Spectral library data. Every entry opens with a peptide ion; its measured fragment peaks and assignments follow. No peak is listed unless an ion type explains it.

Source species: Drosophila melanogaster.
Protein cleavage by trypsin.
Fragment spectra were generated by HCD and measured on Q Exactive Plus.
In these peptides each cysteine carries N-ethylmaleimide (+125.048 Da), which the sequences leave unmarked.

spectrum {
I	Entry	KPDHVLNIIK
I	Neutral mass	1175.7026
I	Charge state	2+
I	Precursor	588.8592
|mass|Relative|label|
|:---|:---|:---|
|84.0814|642|imm(K-NH3)|
|86.0971|1000|imm(L/I)|
|87.0560|57|imm(N)|
|101.1079|62|a1|
|110.0716|101|imm(H)|
|129.1025|677|y1-H2O|
|130.0865|232|y1-NH3|
|147.1129|514|y1|
|200.1395|59|int(LN-CO)|
|209.1286|60|b2-NH3|
|226.1550|181|b2|
|228.1342|82|int(LN)|
|260.1975|190|y2|
|323.1714|81|b3-H2O|
|341.1815|123|b3|
|402.7212|238|b7++|
|459.2637|331|b8++|
|515.8066|82|b9++|
|524.8112|277|y9++|
|579.8532|196|p-H2O++|
|580.3473|153|p-NH3++|
|600.4084|63|y5|
|804.4365|125|b7|
|836.5317|193|y7|
|917.5198|249|b8|
|951.5650|100|y8|
|1030.6000|217|b9|
|1048.6179|180|y9|
}
How sure: secure

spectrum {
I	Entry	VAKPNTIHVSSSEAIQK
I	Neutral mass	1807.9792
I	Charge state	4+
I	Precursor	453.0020
|mass|Relative|label|
|:---|:---|:---|
|129.1025|1000|y1-H2O|
|130.0864|72|y1-NH3|
|143.1180|75|a2|
|147.1129|116|y1|
|157.1338|56|int(AI-CO)|
|171.1129|48|b2|
|185.1286|43|int(AI)|
|200.1395|179|int(AK)|
|230.1503|36|y4++|
|242.1499|63|int(IQ)|
|257.1609|132|y2-H2O|
|258.1450|250|y2-NH3|
|275.1715|169|y2|
|313.1507|46|int(PNT)|
|313.1877|35|int(AIQ)|
|388.2556|178|y3|
|431.2509|203|b8++|
|459.2927|329|y4|
|480.7853|58|b9++|
|524.3018|91|b10++|
|558.8123|103|b11-H2O++|
|563.2937|58|int(PNTIH)|
|567.8167|72|b11++|
|570.3248|37|y5-H2O|
|570.6439|82|y16+++|
|602.3283|108|b12-H2O++|
|611.3336|63|b12++|
|662.3628|76|int(PNTIHV)|
|666.8507|52|b13-H2O++|
|675.3671|60|y6|
|675.8542|76|b13++|
|711.3729|58|b14++|
|724.4360|81|b7|
|746.8909|84|y14-H2O++|
|755.8969|374|y14++|
|762.3950|54|y7|
|849.4307|130|y8|
|948.4972|45|y9|
|1085.5573|57|y10|
}
How sure: secure